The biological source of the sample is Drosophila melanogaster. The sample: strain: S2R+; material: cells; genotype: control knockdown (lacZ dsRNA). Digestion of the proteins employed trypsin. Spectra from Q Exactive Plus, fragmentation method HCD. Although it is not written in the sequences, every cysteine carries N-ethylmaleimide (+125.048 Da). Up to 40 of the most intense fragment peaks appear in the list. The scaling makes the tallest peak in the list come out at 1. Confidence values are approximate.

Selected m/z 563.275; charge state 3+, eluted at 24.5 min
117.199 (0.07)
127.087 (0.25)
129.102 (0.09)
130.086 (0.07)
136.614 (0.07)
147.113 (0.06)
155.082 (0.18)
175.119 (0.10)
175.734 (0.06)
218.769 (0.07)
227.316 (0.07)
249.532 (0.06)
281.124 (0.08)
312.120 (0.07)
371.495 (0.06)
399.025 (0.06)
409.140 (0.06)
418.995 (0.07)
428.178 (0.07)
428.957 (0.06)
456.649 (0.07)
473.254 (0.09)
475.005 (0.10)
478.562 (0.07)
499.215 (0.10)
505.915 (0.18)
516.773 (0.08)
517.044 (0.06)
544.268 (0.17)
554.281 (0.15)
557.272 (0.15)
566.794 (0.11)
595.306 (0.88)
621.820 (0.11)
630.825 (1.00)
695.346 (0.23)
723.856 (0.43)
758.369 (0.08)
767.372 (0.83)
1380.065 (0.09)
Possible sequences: {"GPSGEAGTSGGAGGTGGVRR": "high"}
Modifications: none
Theoretical neutral mass: 1686.8034 Da
Matched intensity: 71%
Backbone bonds with an ion: 8 of 19
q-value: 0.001
Protein match: Protein pecanex (pcx, P18490)
Protein's organism: Drosophila melanogaster
Order not fixed by the main ion series: T8-R19
Peak labels:
127.087,a2
155.082,b2
175.119,y1
281.124,b4-H2O
428.178,b5
499.215,b6
544.268,y19^3+
557.272,precursor-H2O^3+
566.794,y13^2+
595.306,y14^2+
621.820,y15-H2O^2+
630.825,y15^2+
695.346,y16^2+
723.856,y17^2+
758.369,y18-H2O^2+
767.372,y18^2+